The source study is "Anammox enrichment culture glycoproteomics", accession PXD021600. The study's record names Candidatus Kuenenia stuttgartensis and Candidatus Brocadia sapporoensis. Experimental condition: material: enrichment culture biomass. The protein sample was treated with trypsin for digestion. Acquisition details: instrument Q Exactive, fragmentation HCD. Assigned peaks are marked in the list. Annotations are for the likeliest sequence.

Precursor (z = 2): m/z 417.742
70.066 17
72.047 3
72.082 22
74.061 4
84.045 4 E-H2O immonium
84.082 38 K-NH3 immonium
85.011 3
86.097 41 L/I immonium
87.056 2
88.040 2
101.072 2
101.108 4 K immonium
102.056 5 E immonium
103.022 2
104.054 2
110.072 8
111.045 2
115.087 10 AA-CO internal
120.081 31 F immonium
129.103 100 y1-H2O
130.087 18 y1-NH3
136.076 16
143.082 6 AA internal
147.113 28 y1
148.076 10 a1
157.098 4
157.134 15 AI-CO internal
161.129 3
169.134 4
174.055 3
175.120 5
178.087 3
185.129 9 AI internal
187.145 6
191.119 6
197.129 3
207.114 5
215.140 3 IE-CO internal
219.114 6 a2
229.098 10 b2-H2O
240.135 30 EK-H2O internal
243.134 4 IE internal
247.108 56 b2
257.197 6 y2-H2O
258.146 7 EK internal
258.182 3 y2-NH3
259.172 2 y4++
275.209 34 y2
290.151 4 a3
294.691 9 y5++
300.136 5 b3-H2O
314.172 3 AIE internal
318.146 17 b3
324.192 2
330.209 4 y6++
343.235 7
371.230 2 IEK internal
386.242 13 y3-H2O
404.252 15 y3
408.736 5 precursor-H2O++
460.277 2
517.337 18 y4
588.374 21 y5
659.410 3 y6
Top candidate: [Formyl]-FAAIEKK [90%]
Formula: C39H63N9O11
Theoretical neutral mass: 833.4647 Da
Backbone bonds with an ion: 6 of 6
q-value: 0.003
Residues whose order the peaks leave open: none